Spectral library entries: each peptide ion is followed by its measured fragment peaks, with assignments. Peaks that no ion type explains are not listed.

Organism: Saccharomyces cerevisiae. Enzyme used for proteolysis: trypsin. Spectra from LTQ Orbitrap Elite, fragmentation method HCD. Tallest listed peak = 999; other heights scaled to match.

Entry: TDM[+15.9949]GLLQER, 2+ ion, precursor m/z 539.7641
175.12 71 y1
189.09 129 a2
199.07 28 b2-H2O
205.06 74 internal-M[+15.9949]G
217.08 286 b2
263.07 79 internal-DM[+15.9949]
300.12 28 b3-CH4SO
304.16 172 y2
318.15 63 internal-M[+15.9949]GL
320.09 55 internal-DM[+15.9949]G
346.11 55 b3-H2O
364.12 169 b3
399.73 229 y7-CH4SO^2
403.13 65 b4-H2O
421.14 134 b4
423.22 30 y7-NH3^2
431.73 410 y7^2
432.22 425 y3
433.18 30 internal-DM[+15.9949]GL
470.23 44 b5-CH4SO
489.24 170 y8^2
506.23 116 a5
507.76 428 parent-CH4SO^2
516.22 45 b5-H2O
530.76 169 parent-H2O^2
534.23 115 b5
545.30 807 y4
647.31 37 b6
658.39 219 y5
715.41 999 y6
798.45 136 y7-CH4SO
862.45 448 y7
977.47 104 y8
Probability: 99%

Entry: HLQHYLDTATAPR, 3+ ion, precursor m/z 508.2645
136.08 448 immonium Y
223.15 159 a2
251.15 165 b2
258.64 254 b4^2
340.17 506 b5^2
343.21 148 y3
396.71 409 b6^2
444.26 642 y4
454.22 498 b7^2
502.26 418 parent-H2O^3
504.75 285 b8^2
515.29 426 y5
516.27 627 b4
616.34 321 y6
679.33 272 b5
731.37 999 y7
844.45 505 y8
Probability: 99%